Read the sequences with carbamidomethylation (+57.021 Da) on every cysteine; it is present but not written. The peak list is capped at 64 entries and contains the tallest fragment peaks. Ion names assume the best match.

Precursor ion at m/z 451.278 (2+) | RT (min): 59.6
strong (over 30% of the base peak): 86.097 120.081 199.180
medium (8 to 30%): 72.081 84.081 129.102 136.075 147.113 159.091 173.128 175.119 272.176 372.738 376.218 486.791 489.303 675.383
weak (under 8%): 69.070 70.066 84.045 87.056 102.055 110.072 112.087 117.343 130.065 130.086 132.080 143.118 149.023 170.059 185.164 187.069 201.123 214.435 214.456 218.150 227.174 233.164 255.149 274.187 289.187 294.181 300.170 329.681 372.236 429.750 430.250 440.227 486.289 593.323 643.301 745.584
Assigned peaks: y(1) (147.113) | y(2) (218.150) | y(3) (289.187) | y(4) (376.218) | y(5) (489.303) | y(6) (675.383) | b(2) (227.174) | y(1)-H2O (129.102) | y(1)-NH3 (130.086) | y(2)-NH3 (201.123) | y(6)-NH3^2 (329.681) | a(2) (199.180) | internal IW-CO (272.176) | internal IW (300.170) | imm(K-NH3) (84.081) | imm(L/I) (86.097) | imm(W) (159.091)
Possible sequences:
1. LIWISAAK 0.99
Molecular formula: C44H72N10O10; Theoretical neutral mass: 900.5433 Da; Share of listed intensity explained: 59%; Backbone bonds with an ion: 6 of 7; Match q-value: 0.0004; Source protein: Pre-mRNA-processing factor 6 (DPMN_070793, A0A9D4BVW0); Position in protein: 44-51; Protein's organism: Dreissena polymorpha; Order taken from the database: none

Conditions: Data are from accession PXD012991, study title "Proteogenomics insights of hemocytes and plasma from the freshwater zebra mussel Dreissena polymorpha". Species: Dreissena polymorpha. Proteins run briefly into SDS-PAGE, excised as a single band, trypsin digested; peptides analysed by LC-MS/MS on a Q Exactive HF. Digestion of the proteins employed trypsin.